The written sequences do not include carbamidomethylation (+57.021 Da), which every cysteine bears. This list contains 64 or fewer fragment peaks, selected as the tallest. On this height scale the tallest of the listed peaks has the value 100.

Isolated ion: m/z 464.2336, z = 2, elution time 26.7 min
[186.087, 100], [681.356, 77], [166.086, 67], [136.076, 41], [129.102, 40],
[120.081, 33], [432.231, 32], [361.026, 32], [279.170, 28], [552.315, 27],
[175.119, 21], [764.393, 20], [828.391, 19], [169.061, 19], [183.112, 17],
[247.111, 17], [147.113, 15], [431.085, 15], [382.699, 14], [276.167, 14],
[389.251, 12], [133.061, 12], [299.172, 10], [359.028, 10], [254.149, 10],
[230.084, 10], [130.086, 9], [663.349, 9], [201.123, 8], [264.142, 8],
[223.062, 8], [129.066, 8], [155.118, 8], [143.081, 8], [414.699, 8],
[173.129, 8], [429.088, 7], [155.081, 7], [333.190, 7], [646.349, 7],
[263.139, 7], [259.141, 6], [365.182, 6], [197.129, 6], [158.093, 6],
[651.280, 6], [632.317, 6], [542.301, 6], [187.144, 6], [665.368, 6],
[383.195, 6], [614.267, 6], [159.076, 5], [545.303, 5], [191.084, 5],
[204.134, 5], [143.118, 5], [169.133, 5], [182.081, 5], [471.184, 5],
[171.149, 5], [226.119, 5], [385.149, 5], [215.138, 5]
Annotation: 175.119 [y1] | 276.167 [y2] | 389.251 [y3] | 552.315 [y4] | 681.356 [y5] | 828.391 [y6] | 414.699 [y6++] | 247.111 [b2] | 158.093 [y1-NH3] | 259.141 [y2-NH3] | 663.349 [y5-H2O] | 764.393 [y6-CH4SO] | 382.699 [y6-CH4SO++] | 183.112 [b2-CH4SO] | 432.231 [p-CH4SO++] | 136.076 [immonium Y]
Candidates, best first:
- VM(+15.99)EYITR (prob. 99%)
Molecular formula: C40H66N10O13S | Monoisotopic mass: 926.4532 Da | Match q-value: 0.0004 | Species: Stylophora pistillata | Residues the ladder does not order: none

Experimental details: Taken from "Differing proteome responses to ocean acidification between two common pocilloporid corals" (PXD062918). Species sampled: Stylophora pistillata. Digestion was done with trypsin. MS/MS fragmentation: HCD.